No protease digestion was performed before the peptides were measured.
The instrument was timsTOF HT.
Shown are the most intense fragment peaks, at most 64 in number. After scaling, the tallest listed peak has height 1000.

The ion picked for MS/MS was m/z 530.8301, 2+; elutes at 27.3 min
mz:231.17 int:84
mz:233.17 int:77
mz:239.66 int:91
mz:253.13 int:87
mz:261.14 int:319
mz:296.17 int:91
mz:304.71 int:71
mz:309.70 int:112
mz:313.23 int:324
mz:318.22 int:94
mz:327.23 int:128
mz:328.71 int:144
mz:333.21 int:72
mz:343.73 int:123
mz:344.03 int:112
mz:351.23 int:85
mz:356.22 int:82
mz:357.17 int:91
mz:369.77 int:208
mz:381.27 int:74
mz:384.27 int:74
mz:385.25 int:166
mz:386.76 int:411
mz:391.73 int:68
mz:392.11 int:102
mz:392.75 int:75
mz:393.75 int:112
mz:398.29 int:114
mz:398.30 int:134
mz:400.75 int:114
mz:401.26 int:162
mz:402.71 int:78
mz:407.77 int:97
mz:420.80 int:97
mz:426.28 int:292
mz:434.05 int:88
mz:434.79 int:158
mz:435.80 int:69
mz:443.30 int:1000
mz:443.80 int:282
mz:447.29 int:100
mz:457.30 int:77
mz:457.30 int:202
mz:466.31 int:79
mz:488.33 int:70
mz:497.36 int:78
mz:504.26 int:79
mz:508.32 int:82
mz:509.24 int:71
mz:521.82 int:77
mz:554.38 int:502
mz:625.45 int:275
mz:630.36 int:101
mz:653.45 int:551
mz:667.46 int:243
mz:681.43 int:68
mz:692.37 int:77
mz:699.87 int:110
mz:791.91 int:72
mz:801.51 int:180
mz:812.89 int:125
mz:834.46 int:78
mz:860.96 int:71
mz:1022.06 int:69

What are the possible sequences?
1. RGVLKVFLE - 95%

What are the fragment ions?
261.14: y2, 296.17: b3-NH3, 318.22: b6-H2O++, 327.23: b6++, 398.29: a4, 400.75: b7++, 426.28: b4, 457.30: b8++, 488.33: int(LKVF), 521.82: precursor-H2O++, 554.38: b5, 625.45: a6, 653.45: b6

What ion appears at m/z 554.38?
The peak at m/z 554.38 is b5: the first 5 residues (RGVLK), charge 1+.

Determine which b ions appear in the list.
b4, b5, b6, b7 and b8.

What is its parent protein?
Histone H4 (H4c1, P62806), residues 56 to 64 (other genes whose proteins hold it: 2).